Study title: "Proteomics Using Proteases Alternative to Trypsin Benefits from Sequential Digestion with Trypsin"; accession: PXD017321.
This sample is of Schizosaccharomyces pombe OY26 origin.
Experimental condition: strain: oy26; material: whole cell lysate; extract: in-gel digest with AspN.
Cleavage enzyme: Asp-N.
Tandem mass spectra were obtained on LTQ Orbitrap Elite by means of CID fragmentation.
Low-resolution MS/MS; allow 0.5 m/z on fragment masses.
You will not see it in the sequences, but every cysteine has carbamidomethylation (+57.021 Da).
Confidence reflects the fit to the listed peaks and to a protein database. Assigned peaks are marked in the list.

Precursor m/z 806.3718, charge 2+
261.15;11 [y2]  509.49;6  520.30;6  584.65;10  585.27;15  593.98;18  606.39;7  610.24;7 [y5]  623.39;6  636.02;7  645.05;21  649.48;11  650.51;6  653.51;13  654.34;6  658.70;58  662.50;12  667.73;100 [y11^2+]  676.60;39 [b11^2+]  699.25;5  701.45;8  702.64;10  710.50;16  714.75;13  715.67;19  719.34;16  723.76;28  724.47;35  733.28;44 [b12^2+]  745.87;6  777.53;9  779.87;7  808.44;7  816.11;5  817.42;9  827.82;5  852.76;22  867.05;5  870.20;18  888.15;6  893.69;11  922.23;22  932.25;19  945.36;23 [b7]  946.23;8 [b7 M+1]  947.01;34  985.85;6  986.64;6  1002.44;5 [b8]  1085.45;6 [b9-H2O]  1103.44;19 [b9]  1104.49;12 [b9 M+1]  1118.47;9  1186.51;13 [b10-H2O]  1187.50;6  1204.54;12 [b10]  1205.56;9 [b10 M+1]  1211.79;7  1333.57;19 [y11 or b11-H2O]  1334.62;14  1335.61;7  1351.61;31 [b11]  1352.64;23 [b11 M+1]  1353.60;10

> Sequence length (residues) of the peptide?
A total of 13 residues.

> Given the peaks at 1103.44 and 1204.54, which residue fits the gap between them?
The spacing of 101.10 matches threonine (T), whose residue mass is 101.05.

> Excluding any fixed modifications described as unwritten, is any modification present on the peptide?
No, none.

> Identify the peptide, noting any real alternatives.
DYLHTWEGTTFIE
Match confidence: 0.99

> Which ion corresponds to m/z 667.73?
m/z 667.73, ion y11^2+, the last 11 residues (LHTWEGTTFIE), charge 2+.

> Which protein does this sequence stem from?
ATP-dependent 6-phosphofructokinase (pfk1, O42938), residues 560 to 572.